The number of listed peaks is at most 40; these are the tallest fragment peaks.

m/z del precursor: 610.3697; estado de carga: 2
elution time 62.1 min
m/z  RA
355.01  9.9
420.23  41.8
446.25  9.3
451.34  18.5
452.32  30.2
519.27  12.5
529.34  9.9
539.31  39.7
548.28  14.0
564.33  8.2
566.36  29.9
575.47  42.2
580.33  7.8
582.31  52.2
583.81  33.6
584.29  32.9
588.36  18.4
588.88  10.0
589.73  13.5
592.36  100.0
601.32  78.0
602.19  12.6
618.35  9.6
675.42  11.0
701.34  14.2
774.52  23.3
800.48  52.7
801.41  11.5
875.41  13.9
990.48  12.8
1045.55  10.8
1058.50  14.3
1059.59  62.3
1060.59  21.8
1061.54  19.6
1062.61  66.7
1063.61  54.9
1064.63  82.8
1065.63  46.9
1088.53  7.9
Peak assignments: y4 (446.25) | y7 +VGV (701.34) | y8 +V (800.48) | b1 +(+304.21)-D (420.23) | b2 +V (519.27) | b3 +V (618.35) | b4 +G (675.42) | b5 +V (774.52) | b6 +T (875.41) | b8 +IG (1045.55) | precursor-H2O²⁺ (601.32) | y8 M+1 (801.41)
Call: (+304.21)-DVVGVTIGR
Confidence in the match: 0.99
Close rivals: none
PTMs: a TMTpro tag on the N-terminus
Molecular formula: C47[13C]7H95N13[15N]2O16
Calculated mass: 1218.7257 Da
Precursor mass error: -0.7 ppm
Bonds covered: 7 of 8
Protein match: Putative GntR-family transcriptional regulator (KY5_1582, A0A291Q4A7)
Position in protein: 179-187
Organism: Streptomyces formicae
Residues the ladder does not order: I7-G8

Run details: This one is from Streptomyces formicae. Sample conditions: material: whole-cell biomass; medium: SFM agar; time: 5 days growth. Peptides were generated by digestion with trypsin. Mass spectrometer Orbitrap Eclipse, fragmentation CID. Fragment tolerance: 0.5 m/z.